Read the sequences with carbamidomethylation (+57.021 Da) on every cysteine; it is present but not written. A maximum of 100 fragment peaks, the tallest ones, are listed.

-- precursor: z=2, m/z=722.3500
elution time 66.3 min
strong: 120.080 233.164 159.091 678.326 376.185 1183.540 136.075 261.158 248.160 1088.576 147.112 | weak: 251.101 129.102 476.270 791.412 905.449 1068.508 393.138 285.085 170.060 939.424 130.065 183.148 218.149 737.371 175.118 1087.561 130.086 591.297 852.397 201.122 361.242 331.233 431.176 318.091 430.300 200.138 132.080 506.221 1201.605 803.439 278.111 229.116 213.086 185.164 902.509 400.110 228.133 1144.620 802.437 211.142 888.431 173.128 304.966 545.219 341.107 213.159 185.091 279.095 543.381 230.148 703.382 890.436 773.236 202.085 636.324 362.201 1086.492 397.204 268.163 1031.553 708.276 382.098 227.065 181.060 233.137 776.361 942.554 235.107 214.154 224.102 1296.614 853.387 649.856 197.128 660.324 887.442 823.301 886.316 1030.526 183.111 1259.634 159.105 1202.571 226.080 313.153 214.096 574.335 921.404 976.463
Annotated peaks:
mz,ion
120.080,imm. F
233.164,a(2)
678.326,y(6)
376.185,b(3)
1183.540,y(10)
136.075,imm. Y
261.158,b(2)
248.160,y(2)
147.112,y(1)
251.101,int. DY-CO
129.102,y(1)-H2O
476.270,y(4)
791.412,y(7)
905.449,y(8)
1068.508,y(9)
393.138,int. DYN
130.086,y(1)-NH3
591.297,y(5)
201.122,int. LS
361.242,y(3)
431.176,int. LSDD
318.091,int. SDD
200.138,int. NL-CO
506.221,int. LDYN
278.111,int. YN
229.116,int. LD
228.133,int. NL
888.431,y(8)-NH3
173.128,int. LS-CO
279.095,int. DY
230.148,y(2)-H2O
1296.614,y(11)
660.324,y(6)-H2O
887.442,y(8)-H2O
183.111,int. LS-H2O
Suggested sequence: FLDYNLSDDITK [0.99]
Modified residues: none
Formula: C65H98N14O23
Theoretical neutral mass: 1442.6929 Da
Precursor error: -5.2 ppm
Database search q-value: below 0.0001
Protein match: Mini-chromosome maintenance complex-binding protein (Mcmbp, Q8R3C0)
Location: 560-571
Species: Mus musculus
Precursor neutral mass: 1442.685 Da
Residues whose order the peaks leave open: none

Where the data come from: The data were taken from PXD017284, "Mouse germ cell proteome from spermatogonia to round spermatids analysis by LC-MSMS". The sample was obtained from Mus musculus. Experimental condition: material: male germ cells; fraction: fraction 1. Digestion of the proteins employed trypsin. The spectra come from Q Exactive HF, and fragmentation was by HCD.